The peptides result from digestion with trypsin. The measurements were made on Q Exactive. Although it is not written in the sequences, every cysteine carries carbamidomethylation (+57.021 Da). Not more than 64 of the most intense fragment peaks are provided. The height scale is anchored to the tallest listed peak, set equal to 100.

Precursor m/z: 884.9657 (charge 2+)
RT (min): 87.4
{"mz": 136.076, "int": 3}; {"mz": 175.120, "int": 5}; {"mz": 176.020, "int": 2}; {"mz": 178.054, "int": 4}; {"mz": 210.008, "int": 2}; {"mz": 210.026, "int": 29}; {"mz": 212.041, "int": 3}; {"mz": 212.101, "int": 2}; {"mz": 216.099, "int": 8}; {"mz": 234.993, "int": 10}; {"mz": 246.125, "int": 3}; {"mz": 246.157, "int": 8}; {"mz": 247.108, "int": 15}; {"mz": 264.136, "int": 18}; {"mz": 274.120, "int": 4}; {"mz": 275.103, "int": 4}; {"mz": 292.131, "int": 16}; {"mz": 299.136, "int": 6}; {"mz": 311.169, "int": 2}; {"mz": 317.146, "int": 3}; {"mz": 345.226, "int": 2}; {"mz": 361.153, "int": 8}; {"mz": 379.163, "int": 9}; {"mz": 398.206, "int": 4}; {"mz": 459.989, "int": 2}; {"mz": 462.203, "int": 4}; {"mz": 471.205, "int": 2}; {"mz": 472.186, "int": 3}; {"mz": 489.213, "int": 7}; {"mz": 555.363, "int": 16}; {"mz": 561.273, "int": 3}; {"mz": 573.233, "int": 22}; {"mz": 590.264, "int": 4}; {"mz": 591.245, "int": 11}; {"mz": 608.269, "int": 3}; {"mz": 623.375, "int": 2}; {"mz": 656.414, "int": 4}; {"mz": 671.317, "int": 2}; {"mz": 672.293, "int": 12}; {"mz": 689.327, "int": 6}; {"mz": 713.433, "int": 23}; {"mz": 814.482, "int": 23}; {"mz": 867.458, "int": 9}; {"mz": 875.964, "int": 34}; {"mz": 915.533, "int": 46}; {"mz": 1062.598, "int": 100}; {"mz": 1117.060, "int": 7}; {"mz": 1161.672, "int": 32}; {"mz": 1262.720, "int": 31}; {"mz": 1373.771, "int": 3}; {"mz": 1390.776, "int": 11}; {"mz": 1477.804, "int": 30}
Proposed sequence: QYSQTVFTTGTPLVAR
ID confidence: very high, 99%
Modified residues: none | Molecular formula: C79H125N21O25 | Mass error: +0.7 ppm | Order taken from the database: Q1-Y2, P12-L13
Peak annotations:
  175.120 y1 +R
  246.157 y2 +A
  345.226 y3 +V
  555.363 y5 +PL
  656.414 y6 +T
  713.433 y7 +G
  814.482 y8 +T
  915.533 y9 +T
  1062.598 y10 +F
  1161.672 y11 +V
  1262.720 y12 +T
  1390.776 y13 +Q
  1477.804 y14 +S
  292.131 b2 +QY
  379.163 b3 +S
  608.269 b5 +QT
  274.120 b2-H2O
  275.103 b2-NH3
  361.153 b3-H2O
  489.213 b4-H2O
  590.264 b5-H2O
  591.245 b5-NH3
  689.327 b6-H2O
  264.136 a2
  875.964 parent-H2O^2
  216.099 SQ internal
  299.136 SQT-H2O internal
  317.146 SQT internal
  136.076 Imm-Y